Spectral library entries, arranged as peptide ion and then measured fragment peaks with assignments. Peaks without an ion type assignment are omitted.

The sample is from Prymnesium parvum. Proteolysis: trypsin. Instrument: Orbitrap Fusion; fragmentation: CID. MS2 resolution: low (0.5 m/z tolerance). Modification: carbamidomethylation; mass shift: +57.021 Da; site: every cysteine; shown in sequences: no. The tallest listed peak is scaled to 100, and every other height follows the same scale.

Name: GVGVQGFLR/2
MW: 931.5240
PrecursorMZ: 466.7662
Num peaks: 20
157.1 26 b2+
175.1 12 y1+
214.2 12 b3+
288.2 9 y2+
313.2 47 b4+
388.7 22 y7++
424.2 9 b5-NH3+
435.2 4 y3+
441.3 29 b5+
458.2 50 precursor-H2O++
492.3 51 y4+
493.3 15 y4+ isotope
617.4 7 a7+
620.4 100 y5+
621.4 29 y5+ isotope
627.4 4 b7-H2O+
645.4 5 b7+
758.4 9 b8+
776.5 71 y7+
777.4 30 y7+ isotope
Probability: 99%

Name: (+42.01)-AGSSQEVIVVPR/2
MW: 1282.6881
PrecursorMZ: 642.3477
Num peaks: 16
272.2 53 y2+
371.2 100 y3+
470.3 31 y4+
583.5 22 y5+
602.2 6 b6+
633.3 20 precursor-H2O++
682.5 9 y6+
683.2 2 b7-H2O+
701.3 22 b7+
702.4 2 b7+ isotope
811.4 3 y7+
812.4 2 y7+ isotope
814.4 31 b8+
913.4 90 b9+
939.7 2 y8+
1012.5 70 b10+
Probability: 99%

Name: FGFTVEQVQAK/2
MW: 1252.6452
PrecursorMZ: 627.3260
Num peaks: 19
328.2 11 y3-H2O+
346.2 16 y3+
352.2 16 b3+
445.3 30 y4+
453.3 13 b4+
525.3 24 y9++
534.2 52 b5-H2O+
552.4 23 b5+
573.3 30 y5+
617.9 88 precursor-H2O++
681.3 19 b6+
684.4 7 y6-H2O+
702.4 100 y6+
801.5 48 y7+
809.4 15 b7+
902.5 46 y8+
908.5 19 b8+
1036.6 14 b9+
1107.6 12 b10+
Probability: 99%

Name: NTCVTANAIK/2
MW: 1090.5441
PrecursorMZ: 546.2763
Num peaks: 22
188.2 3 a2+
216.1 9 b2+
260.2 2 y2+
331.3 2 y3+
358.2 2 b3-H2O+
376.2 7 b3+
438.7 8 y8++
445.3 4 y4+
475.2 8 b4+
489.3 8 y9++
516.3 6 y5+
537.4 100 precursor-H2O++
576.2 2 b5+
617.4 23 y6+
647.3 1 b6+
716.5 18 y7+
815.4 2 b8-NH3+
832.5 1 b8+
876.5 34 y8+
927.5 1 b9-H2O+
928.5 2 b9-NH3+
945.5 5 b9+
Probability: 99%

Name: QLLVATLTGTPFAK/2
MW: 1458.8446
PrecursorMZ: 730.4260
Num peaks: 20
338.1 36 b3-NH3+
437.2 28 b4-NH3+
454.5 32 b4+
462.3 86 y4+
463.2 31 y4+ isotope
525.4 35 b5+
563.5 85 y5+
609.4 29 b6-NH3+
610.0 33 y12++
620.4 100 y6+
626.6 29 b6+
822.5 76 b8-H2O+
834.5 34 y8+
840.6 34 b8+
935.5 49 y9+
988.5 48 y10-H2O+
989.6 33 y10-H2O+ isotope
1006.5 92 y10+
1007.7 50 y10+ isotope
1313.7 32 b13+
Probability: 99%